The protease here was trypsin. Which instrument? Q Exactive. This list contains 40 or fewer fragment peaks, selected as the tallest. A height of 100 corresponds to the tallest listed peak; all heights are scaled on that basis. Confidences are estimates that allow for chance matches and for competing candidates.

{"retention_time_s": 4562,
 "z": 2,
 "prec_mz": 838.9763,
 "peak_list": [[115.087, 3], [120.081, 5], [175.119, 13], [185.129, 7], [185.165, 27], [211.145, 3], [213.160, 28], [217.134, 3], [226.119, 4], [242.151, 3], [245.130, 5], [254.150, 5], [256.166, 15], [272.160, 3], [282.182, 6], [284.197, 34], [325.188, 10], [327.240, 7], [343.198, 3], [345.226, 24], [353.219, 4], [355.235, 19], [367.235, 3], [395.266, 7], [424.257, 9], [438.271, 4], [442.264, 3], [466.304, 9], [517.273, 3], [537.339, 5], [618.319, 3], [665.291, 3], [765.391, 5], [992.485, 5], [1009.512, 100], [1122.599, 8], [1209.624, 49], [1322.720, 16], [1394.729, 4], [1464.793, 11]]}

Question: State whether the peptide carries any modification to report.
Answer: None to report.

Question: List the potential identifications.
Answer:
1) VIAAISLPFFTGDAVR, probability 99%

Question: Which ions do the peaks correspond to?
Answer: 1009.51 y9; 1209.62 y11; 284.20 b3; 213.16 b2; 185.17 a2; 345.23 y3; 355.24 b4; 1322.72 y12; 256.17 int IAA; 175.12 y1; 1464.79 y14; 1122.60 y10; 185.13 int IA; 327.24 a4; 537.34 b6-H2O; 254.15 int AIS-H2O; 765.39 y7; 120.08 F immonium; 245.13 int PF; 992.49 y9-NH3; 217.13 int PF-CO; 665.29 int PFFTGD; 211.15 int LP; 272.16 int AIS; 343.20 int AAIS; 618.32 y6; 517.27 y5

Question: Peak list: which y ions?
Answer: y1, y3, y5, y6, y7, y9, y10, y11, y12 and y14.

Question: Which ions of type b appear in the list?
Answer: b2, b3 and b4.

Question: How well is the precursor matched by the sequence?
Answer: Taking 838.9721 as the calculated m/z, the error equals +4.9 ppm.